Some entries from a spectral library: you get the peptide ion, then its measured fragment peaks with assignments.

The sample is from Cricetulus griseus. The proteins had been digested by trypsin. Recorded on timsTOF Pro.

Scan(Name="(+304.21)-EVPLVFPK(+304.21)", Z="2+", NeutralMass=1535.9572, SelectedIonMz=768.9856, peakList={
    110.071: 2.3,
    136.074: 3.6,
    169.127: 3.7,
    176.100: 2.0,
    183.150: 11.4,
    200.138: 1.7,
    211.144: 4.9,
    230.171: 1.9,
    237.087: 2.5,
    239.147: 7.2,
    253.244: 57.2,
    255.250: 68.3,
    259.262: 71.2,
    263.278: 74.3,
    265.284: 77.1,
    283.130: 2.5,
    299.168: 2.9,
    345.281: 2.2,
    349.207: 3.9,
    373.259: 1.8,
    393.259: 3.1,
    434.258: (11.1, "b1"),
    451.319: (1.9, "y1"),
    463.305: 1.8,
    505.328: (3.5, "a2"),
    533.323: (17.3, "b2"),
    548.371: (21.2, "y2"),
    626.351: 2.1,
    630.377: (1.7, "b3"),
    695.438: (14.5, "y3"),
    715.469: (2.8, "a4"),
    743.460: (11.0, "b4"),
    760.480: 3.3,
    770.984: 14.3,
    794.506: (5.7, "y4"),
    842.528: (10.5, "b5"),
    989.602: (6.2, "b6"),
    1004.640: (10.7, "y6"),
    1381.854: 3.6,
    1536.951: (100.0, "prec")
})
Chance of being right: 99%

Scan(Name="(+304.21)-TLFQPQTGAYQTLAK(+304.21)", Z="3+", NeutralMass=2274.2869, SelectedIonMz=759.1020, peakList={
    101.073: 3.4,
    115.088: 14.7,
    120.082: (55.5, "imm F"),
    136.077: (54.6, "imm Y"),
    159.077: (10.7, "int TG"),
    169.077: 3.3,
    181.098: 6.8,
    198.123: 4.8,
    237.092: 3.7,
    251.203: 56.6,
    255.250: 66.4,
    257.256: 66.0,
    261.270: 74.7,
    265.284: 81.2,
    279.136: 5.4,
    293.101: 4.6,
    327.170: 5.4,
    333.155: 4.5,
    406.259: (8.0, "b1"),
    423.198: 3.3,
    451.320: (17.7, "y1"),
    455.229: 3.8,
    519.344: (22.3, "b2"),
    522.356: (35.5, "y2"),
    635.328: 3.5,
    635.437: (21.8, "y3"),
    638.414: (9.5, "a3"),
    666.411: (47.2, "b3"),
    683.442: 5.8,
    736.485: (27.0, "y4"),
    766.479: (11.6, "a4"),
    793.469: 5.9,
    794.470: (100.0, "b4"),
    847.520: (7.5, "y5-17"),
    864.547: (8.6, "y5"),
    891.517: (3.9, "b5"),
    1019.579: (5.5, "b6"),
    1159.640: (8.1, "b8-18"),
    1348.729: 3.9,
    1515.937: 10.2
})
Chance of being right: 99%

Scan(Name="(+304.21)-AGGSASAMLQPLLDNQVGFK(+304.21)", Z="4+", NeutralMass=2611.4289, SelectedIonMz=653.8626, peakList={
    120.083: (20.0, "imm F"),
    136.076: 9.9,
    159.090: 15.7,
    167.083: 10.1,
    183.145: 46.5,
    184.143: 8.6,
    185.072: 8.5,
    199.178: 7.6,
    207.103: 6.5,
    212.080: 7.5,
    229.140: 6.7,
    253.242: 65.0,
    255.250: 83.2,
    257.258: 91.7,
    261.268: 89.8,
    265.284: 100.0,
    349.218: 9.3,
    359.196: 9.1,
    415.198: 8.5,
    421.282: 13.2,
    433.267: (9.5, "b2"),
    439.252: (7.6, "int PLLD"),
    451.318: (19.5, "y1"),
    490.293: (16.4, "b3"),
    559.311: (7.6, "b4-18"),
    577.322: (21.9, "b4"),
    598.387: (10.2, "y2"),
    648.360: (23.7, "b5"),
    681.363: 6.9,
    717.383: (38.5, "b6-18"),
    735.389: (25.8, "b6"),
    754.476: (14.1, "y4"),
    764.437: 6.9,
    778.436: (8.8, "a7"),
    788.418: (8.4, "b7-18"),
    806.432: (58.4, "b7"),
    865.494: 6.5,
    909.488: 7.1,
    937.471: (28.3, "b8"),
    1539.909: 8.5
})
Chance of being right: 99%

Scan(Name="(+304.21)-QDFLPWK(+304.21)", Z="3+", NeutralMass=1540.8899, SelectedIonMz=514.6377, peakList={
    110.072: 3.5,
    115.055: 1.8,
    120.082: (64.2, "imm F"),
    121.081: 5.9,
    125.071: 6.5,
    142.066: 6.4,
    144.081: 5.3,
    159.093: (51.8, "imm W"),
    169.084: 3.6,
    171.062: 1.9,
    181.068: 1.8,
    205.104: 3.1,
    231.111: 2.4,
    235.122: 3.4,
    253.244: 62.5,
    255.250: 66.5,
    257.256: 73.3,
    259.260: 100.0,
    263.272: 99.4,
    267.290: 73.4,
    281.167: 7.0,
    305.212: (5.0, "whole tag"),
    339.114: 8.7,
    347.287: 2.7,
    404.280: 2.0,
    405.282: (3.6, "a1"),
    433.274: (9.6, "b1"),
    451.318: (6.4, "y1"),
    461.303: 11.3,
    476.309: 2.7,
    486.284: 2.5,
    532.377: 7.8,
    548.299: (44.1, "b2"),
    560.374: 7.3,
    579.320: 2.0,
    583.337: 7.9,
    629.382: 2.1,
    637.394: (6.5, "y2"),
    667.375: (6.7, "a3"),
    695.363: (3.1, "b3")
})
Chance of being right: 95%